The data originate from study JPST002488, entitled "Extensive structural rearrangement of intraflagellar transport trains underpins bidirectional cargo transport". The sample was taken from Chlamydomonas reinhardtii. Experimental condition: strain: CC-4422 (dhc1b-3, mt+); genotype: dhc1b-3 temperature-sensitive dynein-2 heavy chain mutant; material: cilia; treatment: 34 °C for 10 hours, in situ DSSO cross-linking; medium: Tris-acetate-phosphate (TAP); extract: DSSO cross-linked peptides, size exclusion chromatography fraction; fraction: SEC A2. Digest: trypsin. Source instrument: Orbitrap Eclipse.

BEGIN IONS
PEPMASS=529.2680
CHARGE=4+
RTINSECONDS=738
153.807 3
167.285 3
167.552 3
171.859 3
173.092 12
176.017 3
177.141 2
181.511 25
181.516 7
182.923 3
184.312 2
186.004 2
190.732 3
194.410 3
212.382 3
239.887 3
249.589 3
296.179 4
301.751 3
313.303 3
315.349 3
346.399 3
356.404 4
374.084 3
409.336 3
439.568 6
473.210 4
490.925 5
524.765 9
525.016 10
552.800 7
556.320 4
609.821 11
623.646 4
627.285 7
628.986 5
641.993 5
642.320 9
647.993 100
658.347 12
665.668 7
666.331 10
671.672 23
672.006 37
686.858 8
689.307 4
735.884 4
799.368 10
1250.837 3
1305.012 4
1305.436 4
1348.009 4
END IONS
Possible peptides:
1) TAGGRDSPGPNTYRQPGGIGR - very likely
PTMs: none | Elemental formula: C87H140N32O30 | Monoisotopic mass: 2113.0413 Da | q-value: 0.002 | Source protein: Uncharacterized protein (CHLRE_06g261900v5, A8HXB8) | Precursor neutral mass: 2113.043 Da
Peaks accounted for:
| m/z | ion |
|---|---|
| 173.092 | b2 |
| 524.765 | precursor-H2O++++ |
| 525.016 | precursor-NH3++++ |
| 552.800 | y10++ |
| 556.320 | y6 |
| 609.821 | y11++ |
| 627.285 | b7-H2O |
| 628.986 | y18+++ |
| 647.993 | y19+++ |
| 658.347 | y12++ |
| 671.672 | y20+++ |
| 672.006 | y20+++ iso1 |
| 686.858 | y13++ |
| 799.368 | b9 |